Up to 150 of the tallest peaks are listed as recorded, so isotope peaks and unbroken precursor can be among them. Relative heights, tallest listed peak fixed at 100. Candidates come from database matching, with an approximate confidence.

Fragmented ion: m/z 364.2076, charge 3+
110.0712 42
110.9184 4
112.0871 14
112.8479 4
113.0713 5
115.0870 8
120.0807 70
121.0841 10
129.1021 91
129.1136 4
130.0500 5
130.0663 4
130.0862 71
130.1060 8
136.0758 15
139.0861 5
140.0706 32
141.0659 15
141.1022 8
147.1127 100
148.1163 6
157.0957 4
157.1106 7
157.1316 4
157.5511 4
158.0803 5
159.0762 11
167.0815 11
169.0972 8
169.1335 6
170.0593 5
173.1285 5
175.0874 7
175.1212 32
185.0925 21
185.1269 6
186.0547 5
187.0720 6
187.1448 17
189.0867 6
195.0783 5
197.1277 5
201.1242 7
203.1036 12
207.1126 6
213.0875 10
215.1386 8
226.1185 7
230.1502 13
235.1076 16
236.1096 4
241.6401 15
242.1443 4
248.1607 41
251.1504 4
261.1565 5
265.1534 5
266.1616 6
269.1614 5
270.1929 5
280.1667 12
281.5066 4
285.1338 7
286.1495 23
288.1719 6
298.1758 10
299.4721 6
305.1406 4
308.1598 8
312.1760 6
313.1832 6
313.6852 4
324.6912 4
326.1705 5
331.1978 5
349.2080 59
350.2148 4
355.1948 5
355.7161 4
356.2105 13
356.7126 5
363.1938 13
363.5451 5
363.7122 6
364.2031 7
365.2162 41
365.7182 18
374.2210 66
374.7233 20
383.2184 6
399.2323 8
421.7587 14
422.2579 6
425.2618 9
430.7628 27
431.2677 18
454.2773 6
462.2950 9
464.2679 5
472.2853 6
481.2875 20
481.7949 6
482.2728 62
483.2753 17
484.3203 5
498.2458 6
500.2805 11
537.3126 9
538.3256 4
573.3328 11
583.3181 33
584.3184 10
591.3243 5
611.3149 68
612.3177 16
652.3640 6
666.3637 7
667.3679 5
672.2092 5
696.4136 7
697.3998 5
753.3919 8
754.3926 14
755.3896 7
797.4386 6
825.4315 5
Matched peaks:
m/z 147.1127: y1 +K
m/z 248.1607: y2 +T
m/z 349.2080: y3 +T
m/z 462.2950: y4 +L
m/z 374.2210: y6++ +RE
m/z 430.7628: y7++ +I
m/z 481.2875: y8++ +T
m/z 500.2805: b4
m/z 129.1021: y1-H2O
m/z 130.0862: y1-NH3
m/z 230.1502: y2-H2O
m/z 331.1978: y3-H2O
m/z 421.7587: y7-H2O++
m/z 472.2853: y8-H2O++
m/z 213.0875: b2-H2O
m/z 326.1705: b3-H2O
m/z 482.2728: b4-H2O
m/z 241.6401: b4-H2O++
m/z 611.3149: b5-H2O
m/z 203.1036: a2
m/z 187.1448: internal TI-CO
m/z 197.1277: internal TI-H2O
m/z 215.1386: internal TI
m/z 270.1929: internal IR
m/z 286.1495: internal RE
m/z 399.2323: internal IRE
m/z 112.0871: immonium R-NH3
m/z 129.1136: immonium R
m/z 148.1163: y1 isotope
m/z 242.1443: b4-H2O++ isotope
m/z 350.2148: y3 isotope
m/z 374.7233: y6++ isotope
m/z 422.2579: y7-H2O++ isotope
m/z 431.2677: y7++ isotope
m/z 483.2753: b4-H2O isotope
m/z 612.3177: b5-H2O isotope
Possible peptides:
1. ETIRELTTK, very strong, 99%
Molecular formula: C46H83N13O17
Calculated mass: 1089.6030 Da
Precursor error: -1.8 ppm
Share of listed intensity explained: 51%
Bonds covered: 8 of 8
Protein: Neuronal pentraxin-1 (Nptx1, Q62443)
Residues: 77-85
Measured neutral mass: 1089.601 Da

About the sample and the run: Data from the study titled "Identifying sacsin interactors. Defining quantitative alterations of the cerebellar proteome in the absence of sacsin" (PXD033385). Species listed for the study: Homo sapiens and Mus musculus. Conditions of this sample: strain: C57BL/6; material: cerebellum; genotype: Sacs knockout; extract: whole tissue lysate (8 M urea); method: Orbitrap Exploris 480. Enzyme: trypsin. Acquired with HCD fragmentation.